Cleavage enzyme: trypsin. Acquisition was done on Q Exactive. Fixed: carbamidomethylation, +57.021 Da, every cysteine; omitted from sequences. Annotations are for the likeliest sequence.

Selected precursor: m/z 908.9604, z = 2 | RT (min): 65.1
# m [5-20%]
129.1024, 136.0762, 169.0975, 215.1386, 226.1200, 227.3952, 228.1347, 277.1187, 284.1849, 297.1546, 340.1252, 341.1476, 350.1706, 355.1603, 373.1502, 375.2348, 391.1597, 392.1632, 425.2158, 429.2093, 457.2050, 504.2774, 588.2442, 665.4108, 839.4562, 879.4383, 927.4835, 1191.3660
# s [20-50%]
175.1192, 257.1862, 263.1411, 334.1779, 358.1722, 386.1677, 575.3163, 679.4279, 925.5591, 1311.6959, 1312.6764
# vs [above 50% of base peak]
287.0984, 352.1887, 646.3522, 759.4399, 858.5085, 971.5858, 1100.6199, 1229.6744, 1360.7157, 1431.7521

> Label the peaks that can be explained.
175.1192  y1
287.0984  b4
358.1722  a5
375.2348  y3
386.1677  b5
429.2093  a6
457.2050  b6
504.2774  y4
575.3163  y5
588.2442  b7
646.3522  y6
759.4399  y7
858.5085  y8
971.5858  y9
1229.6744  y11
1360.7157  y12
1431.7521  y13

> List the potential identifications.
GGGDVAMEELVLAAETVR (very strong)

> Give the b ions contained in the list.
b4, b5, b6 and b7.